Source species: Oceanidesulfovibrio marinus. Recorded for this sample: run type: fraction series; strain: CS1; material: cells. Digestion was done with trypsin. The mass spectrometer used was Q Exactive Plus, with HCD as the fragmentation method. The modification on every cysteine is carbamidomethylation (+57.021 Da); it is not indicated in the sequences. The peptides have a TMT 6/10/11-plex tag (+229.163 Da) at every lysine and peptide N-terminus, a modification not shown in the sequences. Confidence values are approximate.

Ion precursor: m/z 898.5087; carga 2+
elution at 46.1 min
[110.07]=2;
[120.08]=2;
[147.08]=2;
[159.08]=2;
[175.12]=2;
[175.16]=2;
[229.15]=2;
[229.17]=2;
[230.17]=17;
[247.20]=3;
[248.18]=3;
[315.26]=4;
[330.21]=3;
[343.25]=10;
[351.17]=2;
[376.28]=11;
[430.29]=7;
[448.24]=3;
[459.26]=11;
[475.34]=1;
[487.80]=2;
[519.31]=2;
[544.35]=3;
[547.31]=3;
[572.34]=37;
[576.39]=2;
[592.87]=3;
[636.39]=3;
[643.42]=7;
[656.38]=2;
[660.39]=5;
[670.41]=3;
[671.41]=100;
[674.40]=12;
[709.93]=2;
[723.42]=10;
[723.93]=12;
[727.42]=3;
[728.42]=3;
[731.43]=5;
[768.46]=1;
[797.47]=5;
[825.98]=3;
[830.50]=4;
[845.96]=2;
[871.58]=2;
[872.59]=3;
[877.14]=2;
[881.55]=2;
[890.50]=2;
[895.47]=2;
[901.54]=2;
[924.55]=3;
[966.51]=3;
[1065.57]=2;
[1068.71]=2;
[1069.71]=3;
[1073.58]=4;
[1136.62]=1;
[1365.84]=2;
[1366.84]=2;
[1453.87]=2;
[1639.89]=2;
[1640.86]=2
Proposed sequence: W(diox)VLAVAGDSPYK - strong
Elemental formula: C78[13C]8H132N16[15N]2O23
Calculated monoisotopic mass: 1794.9922 Da
Share of listed intensity explained: 21%
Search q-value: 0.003
Source protein: ATP phosphoribosyltransferase (hisG, A0A6P1ZJL5)
Taxon: Oceanidesulfovibrio marinus
Neutral mass: 1795.003 Da
Stretches of unproven order: G7-D8, P10-Y11
Marked peaks: 230.17 intact tag; 376.28 y_1; 723.42 y_4; 660.39 b_3; 731.43 b_4; 1073.58 b_8; 830.50 b_5; 448.24 b_1; 547.31 b_2; 966.51 y_7; 636.39 y_3; 519.31 a_2; 1065.57 y_8; 901.54 b_6; 895.47 y_6; 1136.62 y_9